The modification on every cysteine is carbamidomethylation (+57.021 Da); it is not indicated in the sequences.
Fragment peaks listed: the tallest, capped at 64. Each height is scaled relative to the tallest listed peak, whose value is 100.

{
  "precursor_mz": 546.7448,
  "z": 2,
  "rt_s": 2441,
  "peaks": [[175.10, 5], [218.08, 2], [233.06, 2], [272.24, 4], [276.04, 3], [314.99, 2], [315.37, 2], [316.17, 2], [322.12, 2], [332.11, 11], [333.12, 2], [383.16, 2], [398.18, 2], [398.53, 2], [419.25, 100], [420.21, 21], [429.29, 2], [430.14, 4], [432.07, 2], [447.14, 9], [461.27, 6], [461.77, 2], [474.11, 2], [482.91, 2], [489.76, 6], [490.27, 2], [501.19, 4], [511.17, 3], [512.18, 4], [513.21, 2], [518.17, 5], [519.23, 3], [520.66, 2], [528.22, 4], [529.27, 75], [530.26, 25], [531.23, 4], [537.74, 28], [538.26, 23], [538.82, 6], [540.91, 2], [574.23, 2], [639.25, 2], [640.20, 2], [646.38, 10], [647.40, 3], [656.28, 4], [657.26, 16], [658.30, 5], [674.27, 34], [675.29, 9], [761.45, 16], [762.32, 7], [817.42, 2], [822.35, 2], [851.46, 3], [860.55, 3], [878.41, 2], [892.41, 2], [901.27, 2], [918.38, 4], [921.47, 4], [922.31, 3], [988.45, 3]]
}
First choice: NGCDVQPFR (0.99)
PTMs: only the fixed ones; Chemical formula: C45H69N15O15S; Mass error: -6.2 ppm; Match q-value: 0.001; Protein: cellulose 1,4-beta-cellobiosidase (non-reducing end) (AB1Y20_002303, A0AB34JAQ8); Residues whose order the peaks leave open: V5-Q6, P7-F8
Peaks accounted for:
* 175.10 = y1
* 332.11 = b3
* 419.25 = y3
* 420.21 = y3+i
* 430.14 = b4-NH3
* 447.14 = b4
* 461.27 = y7^2
* 489.76 = y8^2
* 518.17 = a5
* 528.22 = b5-H2O
* 529.27 = b5-NH3 or y4-H2O
* 537.74 = prec-H2O^2
* 646.38 = y5
* 647.40 = y5+i
* 656.28 = b6-H2O
* 657.26 = b6-NH3
* 658.30 = b6-NH3+i
* 674.27 = b6
* 675.29 = b6+i
* 761.45 = y6
* 762.32 = y6+i
* 918.38 = b8
* 921.47 = y7
* 922.31 = y7+i

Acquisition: The sample was taken from Prymnesium parvum. Digestion protease: trypsin. Acquisition: CID on Orbitrap Fusion. Low-resolution MS/MS; allow 0.5 m/z on fragment masses.